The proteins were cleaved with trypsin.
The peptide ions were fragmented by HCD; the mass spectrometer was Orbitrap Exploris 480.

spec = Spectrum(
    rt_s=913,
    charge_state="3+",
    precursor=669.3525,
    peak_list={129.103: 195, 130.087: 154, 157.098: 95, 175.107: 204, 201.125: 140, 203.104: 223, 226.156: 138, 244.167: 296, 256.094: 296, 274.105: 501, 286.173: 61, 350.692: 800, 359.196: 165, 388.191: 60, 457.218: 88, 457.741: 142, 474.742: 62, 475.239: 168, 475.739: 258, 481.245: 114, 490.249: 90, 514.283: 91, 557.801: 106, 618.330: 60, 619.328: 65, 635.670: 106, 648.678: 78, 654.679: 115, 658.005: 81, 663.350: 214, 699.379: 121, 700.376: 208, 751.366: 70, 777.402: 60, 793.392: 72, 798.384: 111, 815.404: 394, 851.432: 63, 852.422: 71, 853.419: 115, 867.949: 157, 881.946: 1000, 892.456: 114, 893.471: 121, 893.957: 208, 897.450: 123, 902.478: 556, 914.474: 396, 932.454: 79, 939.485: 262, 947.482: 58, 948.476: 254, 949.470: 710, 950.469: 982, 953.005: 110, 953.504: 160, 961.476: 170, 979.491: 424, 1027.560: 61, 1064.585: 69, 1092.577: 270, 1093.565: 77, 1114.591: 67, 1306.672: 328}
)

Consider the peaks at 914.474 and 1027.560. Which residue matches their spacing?
The peaks are 113.086 apart, matching leucine or isoleucine (L/I) with residue mass 113.084.

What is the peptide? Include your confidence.
TTSYRPSVSIVDERGNPK
How sure: 0.99
Runners-up: none

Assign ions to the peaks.
| m/z | ion |
|---|---|
| 129.103 | y1-H2O |
| 130.087 | y1-NH3 |
| 175.107 | a2 |
| 201.125 | internal SI |
| 203.104 | b2 |
| 226.156 | y2-H2O |
| 244.167 | y2 |
| 286.173 | y5++ |
| 350.692 | y6++ |
| 388.191 | b7-H2O++ |
| 457.218 | internal ERGN |
| 457.741 | y8++ |
| 481.245 | b9-H2O++ |
| 490.249 | b9++ |
| 514.283 | y9++ |
| 557.801 | y10++ |
| 635.670 | y17+++ |
| 663.350 | parent-H2O+++ |
| 699.379 | y13++ |
| 700.376 | y6 |
| 793.392 | b7 |
| 798.384 | y7-NH3 |
| 815.404 | y7 |
| 881.946 | b16++ |
| 892.456 | b8 |
| 893.471 | y16-H2O++ |
| 893.957 | y16-NH3++ |
| 897.450 | y8-NH3 |
| 902.478 | y16++ |
| 914.474 | y8 |
| 953.005 | y17++ |
| 953.504 | y17++ isotope |
| 961.476 | b9-H2O |
| 979.491 | b9 |
| 1027.560 | y9 |
| 1064.585 | a10 |
| 1092.577 | b10 |
| 1114.591 | y10 |
| 1306.672 | b12 |